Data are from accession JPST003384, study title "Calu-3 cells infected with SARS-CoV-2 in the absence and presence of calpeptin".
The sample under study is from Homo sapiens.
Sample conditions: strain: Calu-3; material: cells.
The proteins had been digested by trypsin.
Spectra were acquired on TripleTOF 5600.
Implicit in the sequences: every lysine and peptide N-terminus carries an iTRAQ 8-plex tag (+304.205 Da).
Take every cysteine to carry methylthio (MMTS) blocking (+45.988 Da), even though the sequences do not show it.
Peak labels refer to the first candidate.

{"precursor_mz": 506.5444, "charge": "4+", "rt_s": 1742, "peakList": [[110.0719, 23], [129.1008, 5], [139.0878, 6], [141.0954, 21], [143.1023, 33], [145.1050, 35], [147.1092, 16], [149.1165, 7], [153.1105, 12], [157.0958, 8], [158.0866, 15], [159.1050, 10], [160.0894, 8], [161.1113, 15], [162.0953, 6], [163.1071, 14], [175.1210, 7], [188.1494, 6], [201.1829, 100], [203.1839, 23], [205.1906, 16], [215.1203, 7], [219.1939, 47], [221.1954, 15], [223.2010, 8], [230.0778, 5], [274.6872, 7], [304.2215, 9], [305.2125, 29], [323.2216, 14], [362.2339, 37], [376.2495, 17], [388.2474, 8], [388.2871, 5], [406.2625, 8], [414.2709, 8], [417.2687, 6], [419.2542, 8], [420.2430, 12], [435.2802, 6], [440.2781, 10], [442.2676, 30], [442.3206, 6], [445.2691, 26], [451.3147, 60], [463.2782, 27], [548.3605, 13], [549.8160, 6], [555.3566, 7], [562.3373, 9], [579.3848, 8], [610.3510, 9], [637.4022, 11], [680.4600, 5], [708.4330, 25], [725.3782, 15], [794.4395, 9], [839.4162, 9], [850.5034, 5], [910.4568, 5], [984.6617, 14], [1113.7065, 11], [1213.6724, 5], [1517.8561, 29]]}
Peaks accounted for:
- 451.3147: y1
- 442.3206: y2++
- 984.6617: y3
- 1113.7065: y4
- 362.2339: b1
- 463.2782: b2
- 610.3510: b3
- 725.3782: b4
- 839.4162: b5
- 910.4568: b6
- 548.3605: y4-H2O++
- 445.2691: b2-H2O
- 435.2802: a2
- 305.2125: cleaved tag
Best candidate: GTFDNAETKK [99%]
PTMs: only the fixed ones; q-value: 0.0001; Neutral mass: 2022.148 Da; Order taken from the database: none